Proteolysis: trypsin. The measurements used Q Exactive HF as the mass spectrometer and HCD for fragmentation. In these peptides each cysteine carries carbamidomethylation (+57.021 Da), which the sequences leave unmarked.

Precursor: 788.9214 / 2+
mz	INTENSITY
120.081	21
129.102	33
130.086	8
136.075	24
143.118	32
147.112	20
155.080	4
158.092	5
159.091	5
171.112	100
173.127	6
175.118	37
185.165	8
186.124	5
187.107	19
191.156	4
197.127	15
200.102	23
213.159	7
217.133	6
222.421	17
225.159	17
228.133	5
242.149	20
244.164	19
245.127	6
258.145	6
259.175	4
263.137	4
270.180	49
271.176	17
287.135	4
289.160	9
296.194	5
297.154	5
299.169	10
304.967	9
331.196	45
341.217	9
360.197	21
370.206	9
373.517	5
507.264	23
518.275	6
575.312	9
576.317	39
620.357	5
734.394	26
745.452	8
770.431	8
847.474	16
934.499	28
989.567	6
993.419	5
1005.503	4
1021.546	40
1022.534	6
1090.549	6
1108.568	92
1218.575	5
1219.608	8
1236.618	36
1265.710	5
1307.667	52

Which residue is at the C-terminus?
Arginine, symbol R.

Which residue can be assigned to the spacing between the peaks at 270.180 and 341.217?
Difference 71.037, in line with alanine (A) (residue mass 71.037).

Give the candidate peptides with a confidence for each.
VAVAQSSSLNLFANR [firm, 99%]

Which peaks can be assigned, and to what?
171.112,b2
1108.568,y10
1307.667,y12
270.180,b3
1021.546,y9
175.118,y1
1236.618,y11
143.118,a2
934.499,y8
734.394,y6
507.264,y4
200.102,int(AQ)
120.081,imm F
360.197,y3
242.149,int(AVA)
847.474,y7
299.169,int(VAQ)
341.217,b4
289.160,y2
370.206,int(AVAQ)
1219.608,y11-NH3
1090.549,y10-H2O
158.092,y1-NH3
228.133,int(LN)
620.357,y5
287.135,int(AQS)

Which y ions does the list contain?
y1, y2, y3, y4, y5, y6, y7, y8, y9, y10, y11 and y12.